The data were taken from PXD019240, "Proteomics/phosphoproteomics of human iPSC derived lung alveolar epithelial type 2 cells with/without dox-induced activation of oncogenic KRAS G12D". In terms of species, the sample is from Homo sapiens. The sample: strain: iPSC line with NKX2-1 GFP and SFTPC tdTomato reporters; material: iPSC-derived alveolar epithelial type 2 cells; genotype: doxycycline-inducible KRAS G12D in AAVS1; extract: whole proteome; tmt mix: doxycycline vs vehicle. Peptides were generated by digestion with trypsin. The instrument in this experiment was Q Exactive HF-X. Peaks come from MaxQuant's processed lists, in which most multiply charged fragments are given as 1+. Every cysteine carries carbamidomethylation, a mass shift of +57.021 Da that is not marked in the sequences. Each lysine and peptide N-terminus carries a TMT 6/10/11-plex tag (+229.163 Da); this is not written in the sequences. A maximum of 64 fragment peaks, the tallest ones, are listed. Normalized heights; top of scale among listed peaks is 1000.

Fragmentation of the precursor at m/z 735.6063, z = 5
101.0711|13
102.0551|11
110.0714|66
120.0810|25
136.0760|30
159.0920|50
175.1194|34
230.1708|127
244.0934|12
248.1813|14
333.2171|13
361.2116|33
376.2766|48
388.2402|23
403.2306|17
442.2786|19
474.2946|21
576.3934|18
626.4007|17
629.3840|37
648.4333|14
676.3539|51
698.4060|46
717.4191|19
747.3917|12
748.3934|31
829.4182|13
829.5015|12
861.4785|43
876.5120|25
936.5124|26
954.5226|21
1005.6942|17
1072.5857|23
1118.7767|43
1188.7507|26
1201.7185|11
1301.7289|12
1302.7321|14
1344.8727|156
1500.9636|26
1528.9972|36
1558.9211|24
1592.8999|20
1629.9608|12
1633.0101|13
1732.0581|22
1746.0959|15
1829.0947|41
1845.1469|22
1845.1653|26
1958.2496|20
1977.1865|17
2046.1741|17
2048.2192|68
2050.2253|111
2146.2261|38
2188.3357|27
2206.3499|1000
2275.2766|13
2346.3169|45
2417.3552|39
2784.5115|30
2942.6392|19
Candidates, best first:
* SALQSINEWAAQTTDGKLPEVTKDVER (confidence 90%)
Monoisotopic mass: 3672.9931 Da; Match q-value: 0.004; Source protein: Serpin H1 (SERPINH1, P50454); Residues: 168-194; Species: Homo sapiens; Precursor neutral mass: 3672.995 Da
Ions assigned: 230.1708 -> tag ion, 159.0920 -> Imm-W, 698.4060 -> b5-H2O, 1829.0947 -> y12, 2146.2261 -> y15, 629.3840 -> b4, 175.1194 -> y1, 388.2402 -> b2, 1072.5857 -> b8, 403.2306 -> y3, 1302.7321 -> y9 isotope, 101.0711 -> Imm-Q, 829.5015 -> b6, 1301.7289 -> y9, 102.0551 -> Imm-E